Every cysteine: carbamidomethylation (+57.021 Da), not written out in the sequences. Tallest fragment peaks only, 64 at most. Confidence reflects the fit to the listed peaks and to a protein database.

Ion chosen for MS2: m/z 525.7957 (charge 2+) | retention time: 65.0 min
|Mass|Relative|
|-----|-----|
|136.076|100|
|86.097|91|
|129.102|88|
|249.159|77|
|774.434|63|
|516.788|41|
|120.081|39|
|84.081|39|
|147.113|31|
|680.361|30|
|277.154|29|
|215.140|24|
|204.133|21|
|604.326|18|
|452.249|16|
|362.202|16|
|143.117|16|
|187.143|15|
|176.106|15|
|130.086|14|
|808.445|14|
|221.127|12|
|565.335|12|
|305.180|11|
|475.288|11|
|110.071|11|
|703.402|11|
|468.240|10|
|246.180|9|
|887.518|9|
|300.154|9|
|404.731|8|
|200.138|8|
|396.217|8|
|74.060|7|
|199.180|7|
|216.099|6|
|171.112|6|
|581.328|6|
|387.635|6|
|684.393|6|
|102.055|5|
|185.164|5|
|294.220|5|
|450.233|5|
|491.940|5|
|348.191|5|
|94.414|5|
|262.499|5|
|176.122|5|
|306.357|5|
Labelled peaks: {"136.076": "immonium Y", "86.097": "immonium L/I", "129.102": "y1-H2O", "249.159": "a2", "774.434": "y7", "516.788": "precursor-H2O++", "84.081": "immonium K-NH3", "147.113": "y1", "277.154": "b2", "604.326": "y5", "362.202": "y3", "143.117": "internal-AV-CO", "130.086": "y1-NH3", "475.288": "y4", "703.402": "y6", "887.518": "y8", "300.154": "internal-AVE", "216.099": "internal-SQ", "171.112": "internal-AV", "102.055": "immonium E", "348.191": "b3"}
Best match: YLAVELSQK
ID confidence: 0.99
Alternative assignments: none found
Mods: none; Chemical formula: C48H79N11O15; Error: +1.1 ppm; Backbone bonds with an ion: 7 of 8; Protein: Enoyl-(Acyl carrier protein) reductase (BATR1942_01895, A0ABN3Z9M9); Protein positions: 167-175

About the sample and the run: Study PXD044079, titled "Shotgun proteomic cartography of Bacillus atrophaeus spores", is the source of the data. Organism(s): Bacillus atrophaeus ATCC 9372. Shotgun proteomics was used to catalogue the proteome of Bacillus atrophaeus spores, a biological indicator used to test decontamination procedures. Four spore protein samples were analysed. Sample details: strain: ATCC 9372; material: spores; extract: SDS-PAGE single band, trypsin digest. The protease here was trypsin. Instrument: Q Exactive HF.